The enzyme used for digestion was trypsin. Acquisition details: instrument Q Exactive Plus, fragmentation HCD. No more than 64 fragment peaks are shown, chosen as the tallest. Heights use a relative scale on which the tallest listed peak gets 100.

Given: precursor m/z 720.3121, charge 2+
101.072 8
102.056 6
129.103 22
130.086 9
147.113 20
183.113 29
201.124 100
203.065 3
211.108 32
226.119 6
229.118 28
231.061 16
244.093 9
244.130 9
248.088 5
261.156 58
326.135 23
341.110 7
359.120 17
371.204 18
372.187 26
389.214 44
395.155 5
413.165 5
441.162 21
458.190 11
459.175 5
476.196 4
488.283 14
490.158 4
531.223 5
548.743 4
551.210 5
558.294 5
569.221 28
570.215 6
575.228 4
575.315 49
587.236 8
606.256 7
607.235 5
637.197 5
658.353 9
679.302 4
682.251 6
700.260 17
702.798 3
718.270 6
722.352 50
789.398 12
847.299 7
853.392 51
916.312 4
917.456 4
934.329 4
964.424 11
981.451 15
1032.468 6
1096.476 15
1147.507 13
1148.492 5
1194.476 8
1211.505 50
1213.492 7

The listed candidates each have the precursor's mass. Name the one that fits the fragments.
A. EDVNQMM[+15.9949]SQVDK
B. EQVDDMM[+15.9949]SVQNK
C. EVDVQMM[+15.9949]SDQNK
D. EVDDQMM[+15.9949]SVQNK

Selected: D, EVDDQMM[+15.9949]SVQNK.

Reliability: 0.99
Assignments:
- 201.124: a2
- 261.156: y2
- 853.392: y7
- 1211.505: y10
- 722.352: y6
- 575.315: y5
- 389.214: y3
- 211.108: b2-H2O
- 229.118: b2
- 569.221: b5-H2O
- 372.187: y3-NH3
- 326.135: b3-H2O
- 129.103: y1-H2O
- 441.162: b4-H2O
- 147.113: y1
- 371.204: y3-H2O
- 700.260: b6-H2O
- 359.120: int. DDQ
- 231.061: int. DD
- 981.451: y8
- 1096.476: y9
- 488.283: y4
- 1147.507: y10-CH4SO
- 789.398: y7-CH4SO
- 964.424: y8-NH3
- 458.190: int. VDDQ
- 244.093: int. DQ
- 244.130: y2-NH3
- 130.086: y1-NH3
- 658.353: y6-CH4SO
- 1194.476: y10-NH3
- 587.236: b5
- 101.072: Q immonium
- 606.256: y10++
- 847.299: b7-H2O
- 718.270: b6
- 102.056: a1
- 459.175: b4
- 558.294: y5-NH3
- 548.743: y9++
- 490.158: int. DDQM
- 917.456: y8-CH4SO
- 934.329: b8-H2O
- 203.065: int. DD-CO